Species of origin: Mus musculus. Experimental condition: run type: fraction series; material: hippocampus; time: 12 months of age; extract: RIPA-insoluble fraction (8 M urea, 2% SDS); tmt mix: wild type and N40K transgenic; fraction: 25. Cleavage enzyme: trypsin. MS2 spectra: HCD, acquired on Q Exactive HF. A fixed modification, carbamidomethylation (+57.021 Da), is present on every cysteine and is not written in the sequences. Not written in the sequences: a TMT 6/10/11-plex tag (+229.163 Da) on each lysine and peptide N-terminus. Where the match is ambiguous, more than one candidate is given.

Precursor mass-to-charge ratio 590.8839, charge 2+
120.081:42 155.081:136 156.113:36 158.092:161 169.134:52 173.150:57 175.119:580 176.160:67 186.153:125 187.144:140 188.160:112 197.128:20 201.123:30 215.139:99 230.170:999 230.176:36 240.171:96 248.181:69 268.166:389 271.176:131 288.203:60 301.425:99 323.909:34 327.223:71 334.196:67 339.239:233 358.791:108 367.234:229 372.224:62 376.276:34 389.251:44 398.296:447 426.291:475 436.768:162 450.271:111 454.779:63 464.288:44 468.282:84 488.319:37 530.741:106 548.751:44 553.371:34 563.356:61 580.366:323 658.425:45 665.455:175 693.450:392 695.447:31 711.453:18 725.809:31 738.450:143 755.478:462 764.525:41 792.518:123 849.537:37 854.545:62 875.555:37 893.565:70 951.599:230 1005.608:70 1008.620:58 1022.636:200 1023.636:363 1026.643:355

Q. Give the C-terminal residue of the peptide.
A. Arginine (R).

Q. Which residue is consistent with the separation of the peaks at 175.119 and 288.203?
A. The two peaks differ by 113.084; this matches leucine or isoleucine (L/I), residue mass 113.084.

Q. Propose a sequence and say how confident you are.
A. PVPGLVTLR, high, 99%

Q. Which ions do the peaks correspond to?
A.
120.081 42 unassigned
155.081 136 unassigned
156.113 36 unassigned
158.092 161 y1-NH3+
169.134 52 unassigned
173.150 57 unassigned
175.119 580 y1+
176.160 67 unassigned
186.153 125 unassigned
187.144 140 unassigned
188.160 112 unassigned
197.128 20 unassigned
201.123 30 unassigned
215.139 99 unassigned
230.170 999 intact tag
230.176 36 unassigned
240.171 96 unassigned
248.181 69 unassigned
268.166 389 int PGL
271.176 131 y2-NH3+
288.203 60 y2+
301.425 99 unassigned
323.909 34 unassigned
327.223 71 b1+
334.196 67 unassigned
339.239 233 unassigned
358.791 108 unassigned
367.234 229 int VPGL
372.224 62 y3-NH3+
376.276 34 unassigned
389.251 44 y3+
398.296 447 a2+
426.291 475 b2+
436.768 162 unassigned
450.271 111 unassigned
454.779 63 unassigned
464.288 44 unassigned
468.282 84 int PGLVT
488.319 37 y4+
530.741 106 unassigned
548.751 44 unassigned
553.371 34 unassigned
563.356 61 unassigned
580.366 323 b4+
658.425 45 y6+
665.455 175 a5+
693.450 392 b5+
695.447 31 unassigned
711.453 18 unassigned
725.809 31 unassigned
738.450 143 y7-NH3+
755.478 462 y7+
764.525 41 a6+
792.518 123 b6+
849.537 37 unassigned
854.545 62 y8+
875.555 37 b7-H2O+
893.565 70 b7+
951.599 230 unassigned
1005.608 70 unassigned
1008.620 58 unassigned
1022.636 200 unassigned
1023.636 363 unassigned
1026.643 355 unassigned

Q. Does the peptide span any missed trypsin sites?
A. No missed cleavages.

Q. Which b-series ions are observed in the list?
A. b1, b2, b4, b5, b6 and b7.

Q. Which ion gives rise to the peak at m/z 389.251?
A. The ion at m/z 389.251 is y3+, corresponding to the last 3 residues (TLR), charge 1+.